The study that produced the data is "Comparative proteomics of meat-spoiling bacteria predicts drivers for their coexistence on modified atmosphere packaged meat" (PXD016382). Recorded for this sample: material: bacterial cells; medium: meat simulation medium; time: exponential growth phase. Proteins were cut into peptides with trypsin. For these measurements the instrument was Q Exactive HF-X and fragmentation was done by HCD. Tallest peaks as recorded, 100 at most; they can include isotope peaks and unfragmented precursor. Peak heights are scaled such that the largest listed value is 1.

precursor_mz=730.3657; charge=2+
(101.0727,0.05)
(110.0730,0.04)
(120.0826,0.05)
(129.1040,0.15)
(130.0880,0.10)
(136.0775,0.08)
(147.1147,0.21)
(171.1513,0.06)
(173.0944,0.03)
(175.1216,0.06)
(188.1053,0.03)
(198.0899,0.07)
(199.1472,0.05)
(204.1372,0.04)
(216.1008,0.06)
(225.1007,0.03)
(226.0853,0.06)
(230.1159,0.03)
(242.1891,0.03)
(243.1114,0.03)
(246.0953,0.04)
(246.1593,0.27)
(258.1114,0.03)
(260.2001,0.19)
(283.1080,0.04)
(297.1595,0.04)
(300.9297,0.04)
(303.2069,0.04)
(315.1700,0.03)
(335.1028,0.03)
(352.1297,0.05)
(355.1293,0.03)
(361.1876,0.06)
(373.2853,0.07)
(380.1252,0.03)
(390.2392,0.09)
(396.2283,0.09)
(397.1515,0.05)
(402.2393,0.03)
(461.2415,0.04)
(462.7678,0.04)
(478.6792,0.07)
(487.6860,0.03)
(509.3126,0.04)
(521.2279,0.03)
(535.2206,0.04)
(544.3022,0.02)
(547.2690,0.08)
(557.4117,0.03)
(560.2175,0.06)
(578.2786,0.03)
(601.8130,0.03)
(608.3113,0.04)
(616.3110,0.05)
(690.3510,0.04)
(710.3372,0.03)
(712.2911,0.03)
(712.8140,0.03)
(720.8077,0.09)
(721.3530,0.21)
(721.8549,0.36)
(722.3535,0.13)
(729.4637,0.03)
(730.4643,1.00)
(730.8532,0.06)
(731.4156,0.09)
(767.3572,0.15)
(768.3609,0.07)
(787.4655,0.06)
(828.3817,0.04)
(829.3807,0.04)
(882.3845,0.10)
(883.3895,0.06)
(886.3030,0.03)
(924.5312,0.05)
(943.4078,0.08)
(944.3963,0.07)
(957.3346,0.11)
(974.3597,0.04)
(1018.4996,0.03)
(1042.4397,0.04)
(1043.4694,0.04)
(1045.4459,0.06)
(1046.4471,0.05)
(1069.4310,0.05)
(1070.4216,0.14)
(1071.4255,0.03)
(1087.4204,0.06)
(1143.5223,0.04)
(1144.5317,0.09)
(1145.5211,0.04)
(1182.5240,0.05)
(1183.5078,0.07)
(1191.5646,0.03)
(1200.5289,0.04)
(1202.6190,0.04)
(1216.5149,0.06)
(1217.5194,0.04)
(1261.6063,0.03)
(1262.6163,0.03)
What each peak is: y1 = 147.1147, y2 = 260.2001, y3 = 373.2853, y5 = 557.4117, y7 = 787.4655, y8 = 924.5312, y8²⁺ = 462.7678, y9²⁺ = 544.3022, y10 = 1202.6190, y10²⁺ = 601.8130, b2 = 258.1114, b8 = 974.3597, b8²⁺ = 487.6860, b10 = 1200.5289, y1-H2O = 129.1040, y1-NH3 = 130.0880, y2-H2O = 242.1891, b3-H2O = 355.1293, b7-NH3 = 886.3030, b8-NH3 = 957.3346, b8-H2O²⁺ = 478.6792, b9-H2O = 1069.4310, b9-NH3 = 1070.4216, b9-H2O²⁺ = 535.2206, b10-H2O = 1182.5240, b10-NH3 = 1183.5078, a1 = 101.0727, a2 = 230.1159, precursor-H2O²⁺ = 721.3530, precursor-NH3²⁺ = 721.8549, immonium H = 110.0730, immonium Y = 136.0775, precursor-NH3²⁺ M+1 = 722.3535, b9-NH3 M+1 = 1071.4255
Proposed sequence: QEDYHDDAIILK
How sure: 99%
Formula: C64H98N16O23
Calculated monoisotopic mass: 1458.6991 Da
Mass error: +12.2 ppm
Explained intensity: 37%
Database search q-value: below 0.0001
Further peaks fit a co-eluting peptide: QNGNYDGYWDAR (2+, m/z 729.82): y1 = 175.1216, b2 = 243.1114, y2 = 246.1593, y3 = 361.1876, y4 = 547.2690, y5 = 710.3372, y6 = 767.3572, y7 = 882.3845, y8 = 1045.4459, y10 = 1216.5149